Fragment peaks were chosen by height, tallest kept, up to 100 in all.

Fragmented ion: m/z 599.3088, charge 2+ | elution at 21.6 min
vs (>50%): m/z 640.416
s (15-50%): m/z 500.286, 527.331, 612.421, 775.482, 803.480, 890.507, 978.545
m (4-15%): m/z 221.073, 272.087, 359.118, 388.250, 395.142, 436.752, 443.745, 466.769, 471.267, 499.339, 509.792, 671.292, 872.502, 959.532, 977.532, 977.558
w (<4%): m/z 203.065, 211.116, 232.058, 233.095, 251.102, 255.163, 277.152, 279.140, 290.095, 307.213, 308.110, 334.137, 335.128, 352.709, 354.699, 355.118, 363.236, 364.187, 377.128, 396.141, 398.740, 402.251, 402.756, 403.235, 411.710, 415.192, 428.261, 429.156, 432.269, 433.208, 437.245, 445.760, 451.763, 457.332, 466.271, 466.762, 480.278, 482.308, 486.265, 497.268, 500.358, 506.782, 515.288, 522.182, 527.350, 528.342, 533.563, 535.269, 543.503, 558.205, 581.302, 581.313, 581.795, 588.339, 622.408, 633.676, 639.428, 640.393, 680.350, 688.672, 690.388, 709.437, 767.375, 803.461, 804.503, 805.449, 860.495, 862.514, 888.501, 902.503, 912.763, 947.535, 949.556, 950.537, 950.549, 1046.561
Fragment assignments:
* 308.110 = y3 +SSD
* 395.142 = y4 +S
* 558.205 = y5 +Y
* 671.292 = y6 +L
* 428.261 = b4
* 527.331 = b5 +V
* 640.416 = b6 +L
* 803.480 = b7 +Y
* 890.507 = b8 +S
* 445.760 = b8++
* 203.065 = y2-H2O
* 377.128 = y4-H2O
* 255.163 = b5-H2O++
* 622.408 = b6-H2O
* 872.502 = b8-H2O
* 436.752 = b8-H2O++
* 437.245 = b8-NH3++
* 959.532 = b9-H2O
* 1046.561 = b10-H2O
* 499.339 = a5
* 612.421 = a6
* 775.482 = a7
* 862.514 = a8
* 233.095 = internal YS-H2O
* 251.102 = internal YS
* 364.187 = internal LYS
Putative IDs:
1. ARLSVLYSSSD 0.99
Modified residues: none; Theoretical neutral mass: 1196.6037 Da; Share of listed intensity explained: 57%; Source protein: Sulfhydryl oxidase 1 (Qsox1, Q8BND5); Position in protein: 33-43; Taxon: Mus musculus

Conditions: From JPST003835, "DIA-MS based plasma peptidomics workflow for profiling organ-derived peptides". Origin (species): Mus musculus. Sample conditions: material: plasma; extract: endogenous peptide extract. These are peptides measured without any protease digest. Which instrument? timsTOF HT.